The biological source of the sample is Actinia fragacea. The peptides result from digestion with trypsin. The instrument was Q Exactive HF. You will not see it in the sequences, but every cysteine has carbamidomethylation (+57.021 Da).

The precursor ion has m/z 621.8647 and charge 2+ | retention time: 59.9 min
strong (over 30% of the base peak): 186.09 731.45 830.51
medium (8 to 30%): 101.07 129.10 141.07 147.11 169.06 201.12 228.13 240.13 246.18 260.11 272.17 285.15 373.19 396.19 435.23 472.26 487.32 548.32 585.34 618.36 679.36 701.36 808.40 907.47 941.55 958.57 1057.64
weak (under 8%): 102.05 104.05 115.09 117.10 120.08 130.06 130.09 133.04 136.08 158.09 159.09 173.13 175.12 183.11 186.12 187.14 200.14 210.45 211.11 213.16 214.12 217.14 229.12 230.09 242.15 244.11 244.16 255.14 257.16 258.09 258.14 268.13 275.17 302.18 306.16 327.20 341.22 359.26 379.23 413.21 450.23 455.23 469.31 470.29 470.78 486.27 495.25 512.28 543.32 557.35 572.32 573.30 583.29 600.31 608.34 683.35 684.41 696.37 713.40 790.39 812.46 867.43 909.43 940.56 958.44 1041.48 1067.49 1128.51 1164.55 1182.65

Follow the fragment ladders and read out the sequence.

For precursor m/z 621.8647 and charge 2+: neutral mass 1241.715 Da.

The y series goes from the C-terminus, and its starting value is water plus a proton (19.018):
y1 147.11: +128.09 = K
y2 246.18: +99.07 = V
y3 359.26: +113.08 = L/I
y4 487.32: +128.06 = Q
y5 618.36: +131.04 = M
y6 731.45: +113.09 = L/I
y7 830.51: +99.06 = V
y8 958.57: +128.06 = Q
y9 1057.64: +99.07 = V
The gap from the last y ion to the whole peptide (MH+) is 185.08, which corresponds to possibly A + N, or G + Q (order not shown)

b series, read from the N-terminus, starting from a proton (1.007):
b2 186.09: +185.08 = possibly A + N, or G + Q (order not shown)
b3 285.15: +99.06 = V
b4 413.21: +128.06 = Q
b5 512.28: +99.07 = V

So far the sequence reads [185.08 Da]VQVLMQLVK, with masses in place of the unread parts. Read L as L or I.

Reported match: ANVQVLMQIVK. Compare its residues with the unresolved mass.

185.08 Da is AN, whose residues add up to 185.080.
Peptide mass: 1241.717 Da (calculated).

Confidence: near certain, 99%
What each peak is: 101.07 = Imm-Q | 104.05 = Imm-M | 129.10 = y1-H2O+ | 130.09 = y1-NH3+ | 147.11 = y1+ | 158.09 = a2+ | 169.06 = b2-NH3+ | 186.09 = b2+ | 186.12 = internal-NV-CO | 200.14 = internal-VQ-CO | 213.16 = internal-VL | 214.12 = internal-NV | 228.13 = internal-VQ | 242.15 = internal-QI | 246.18 = y2+ | 257.16 = a3+ | 260.11 = internal-MQ | 268.13 = b3-NH3+ | 285.15 = b3+ | 327.20 = internal-VQV | 341.22 = internal-QVL | 359.26 = y3+ | 373.19 = internal-LMQ | 396.19 = b4-NH3+ | 413.21 = b4+ | 469.31 = y4-H2O+ | 470.29 = y4-NH3+ | 472.26 = internal-QVLM | 486.27 = internal-LMQI | 487.32 = y4+ | 495.25 = b5-NH3+ | 512.28 = b5+ | 608.34 = b6-NH3+ | 618.36 = y5+ | 731.45 = y6+ | 830.51 = y7+ | 867.43 = b8-NH3+ | 941.55 = y8-NH3+ | 958.57 = y8+ | 1057.64 = y9+